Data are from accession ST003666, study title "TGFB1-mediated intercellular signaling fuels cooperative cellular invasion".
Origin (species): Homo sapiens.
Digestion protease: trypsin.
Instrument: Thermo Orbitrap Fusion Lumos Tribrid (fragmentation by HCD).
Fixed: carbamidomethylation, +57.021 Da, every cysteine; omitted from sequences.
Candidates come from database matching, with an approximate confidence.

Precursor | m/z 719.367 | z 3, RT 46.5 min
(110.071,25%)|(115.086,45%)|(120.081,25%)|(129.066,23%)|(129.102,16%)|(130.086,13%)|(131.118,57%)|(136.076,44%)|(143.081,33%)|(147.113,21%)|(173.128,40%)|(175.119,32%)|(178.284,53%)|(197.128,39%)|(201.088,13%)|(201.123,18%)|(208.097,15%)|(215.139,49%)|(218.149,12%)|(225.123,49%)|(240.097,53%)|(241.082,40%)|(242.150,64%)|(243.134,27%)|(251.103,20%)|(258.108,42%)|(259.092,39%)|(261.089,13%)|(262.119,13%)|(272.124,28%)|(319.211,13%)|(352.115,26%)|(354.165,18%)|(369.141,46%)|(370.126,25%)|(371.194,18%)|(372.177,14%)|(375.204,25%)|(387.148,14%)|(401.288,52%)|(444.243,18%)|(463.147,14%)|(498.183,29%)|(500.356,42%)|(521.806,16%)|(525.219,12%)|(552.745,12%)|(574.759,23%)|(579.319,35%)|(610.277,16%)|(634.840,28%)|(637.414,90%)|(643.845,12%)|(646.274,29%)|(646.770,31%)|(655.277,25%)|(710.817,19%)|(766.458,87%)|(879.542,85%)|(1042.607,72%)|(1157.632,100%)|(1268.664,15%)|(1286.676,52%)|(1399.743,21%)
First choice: LQEQEELEN[+0.9840]YIEHVLLR
Match probability: 0.99
Mods: deamidation on N9; Monoisotopic mass: 2155.0797 Da; Matched intensity: 61%; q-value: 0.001; Protein: Neurosecretory protein VGF (VGF, O15240); Neutral mass: 2155.079 Da
Explained peaks: 110.071 imm. H; 136.076 imm. Y; 175.119 y1; 215.139 int(EL-CO); 225.123 b2-NH3; 240.097 int(QE-H2O); 241.082 int(EE-H2O); 242.150 b2; 243.134 int(EL); 258.108 int(QE); 259.092 int(EE); 319.211 y5++; 354.165 b3-NH3; 369.141 int(EQE-H2O); 371.194 b3; 372.177 int(EEL); 387.148 int(EQE); 401.288 y3; 500.356 y4; 521.806 y8++; 579.319 y9++; 634.840 y10-H2O++; 637.414 y5; 643.845 y10++; 766.458 y6; 879.542 y7; 1042.607 y8; 1157.632 y9; 1268.664 y10-H2O; 1286.676 y10